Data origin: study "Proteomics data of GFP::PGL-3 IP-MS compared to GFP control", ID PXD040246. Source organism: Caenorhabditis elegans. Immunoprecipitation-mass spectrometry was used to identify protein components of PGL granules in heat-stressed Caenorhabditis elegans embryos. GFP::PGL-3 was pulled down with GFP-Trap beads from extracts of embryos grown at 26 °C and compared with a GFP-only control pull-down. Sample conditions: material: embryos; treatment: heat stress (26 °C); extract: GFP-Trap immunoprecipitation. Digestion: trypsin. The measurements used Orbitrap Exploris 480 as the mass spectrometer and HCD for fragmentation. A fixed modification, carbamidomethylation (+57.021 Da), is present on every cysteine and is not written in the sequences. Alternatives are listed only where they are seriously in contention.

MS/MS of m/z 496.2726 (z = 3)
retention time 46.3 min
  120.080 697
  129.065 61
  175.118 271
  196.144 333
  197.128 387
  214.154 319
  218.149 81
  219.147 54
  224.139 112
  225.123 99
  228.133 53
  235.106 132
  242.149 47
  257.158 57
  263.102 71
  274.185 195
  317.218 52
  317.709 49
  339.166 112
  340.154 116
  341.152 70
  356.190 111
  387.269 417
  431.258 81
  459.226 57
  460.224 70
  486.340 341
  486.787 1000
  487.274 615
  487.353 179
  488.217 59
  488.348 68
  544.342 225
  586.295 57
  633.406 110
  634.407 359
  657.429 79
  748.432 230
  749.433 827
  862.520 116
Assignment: QNIICNSLLNVAK
Assignment confidence: 75%
Not ruled out: QINICNSLLNVAK, 10%
Neutral mass: 1485.796 Da
Fragment ions, taking the likeliest candidate: 218.15 y2 | 317.22 y3 | 339.17 b3-NH3 | 356.19 b3 | 431.26 y4 | 544.34 y5 | 657.43 y6